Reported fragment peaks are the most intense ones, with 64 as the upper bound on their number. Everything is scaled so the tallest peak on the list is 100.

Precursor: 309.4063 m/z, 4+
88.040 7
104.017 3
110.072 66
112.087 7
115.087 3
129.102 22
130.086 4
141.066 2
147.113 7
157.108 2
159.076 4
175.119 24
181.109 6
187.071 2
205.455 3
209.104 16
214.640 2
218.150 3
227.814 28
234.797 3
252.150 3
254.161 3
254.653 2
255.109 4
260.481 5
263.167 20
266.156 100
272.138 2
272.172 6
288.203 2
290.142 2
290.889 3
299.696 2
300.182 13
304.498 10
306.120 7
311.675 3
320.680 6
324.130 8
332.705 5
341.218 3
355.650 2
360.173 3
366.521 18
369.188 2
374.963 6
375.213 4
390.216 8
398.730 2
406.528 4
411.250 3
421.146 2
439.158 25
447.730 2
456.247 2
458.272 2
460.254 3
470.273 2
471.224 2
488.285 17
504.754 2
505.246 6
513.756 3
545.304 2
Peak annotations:
m/z 175.119: y1 +R
m/z 214.640: y3^2 +PR
m/z 263.167: y4^2 +P
m/z 341.218: y5^2 +R
m/z 227.814: y5^3
m/z 398.730: y6^2 +D
m/z 266.156: y6^3
m/z 456.247: y7^2 +D
m/z 304.498: y7^3
m/z 513.756: y8^2 +D
m/z 366.521: y9^3 +A
m/z 209.104: b2 +HA
m/z 324.130: b3 +D
m/z 439.158: b4 +D
m/z 355.650: b6^2 +DR
m/z 157.108: y1-H2O
m/z 411.250: y3-NH3
m/z 254.653: y4-NH3^2
m/z 332.705: y5-NH3^2
m/z 390.216: y6-NH3^2
m/z 447.730: y7-NH3^2
m/z 504.754: y8-H2O^2
m/z 505.246: y8-NH3^2
m/z 306.120: b3-H2O
m/z 421.146: b4-H2O
m/z 181.109: a2
m/z 159.076: int(AD-CO)
m/z 187.071: int(AD)
m/z 254.161: int(RP)
m/z 272.138: int(DR)
m/z 369.188: int(DRP)
m/z 88.040: immonium D
m/z 110.072: immonium H
m/z 112.087: immonium R-NH3
Rank 1: HADDDRPPRR [0.99]
Molecular formula: C49H79N21O17
Precursor mass error: -0.2 ppm
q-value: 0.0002
Protein: Eukaryotic translation initiation factor 3 subunit A (EIF3A, Q14152)
Location: 1011-1020
Residues the ladder does not order: P8-R9

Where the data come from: Taxon: Homo sapiens. The digesting enzyme was trypsin. The instrument was Q Exactive HF, and the fragmentation method was HCD.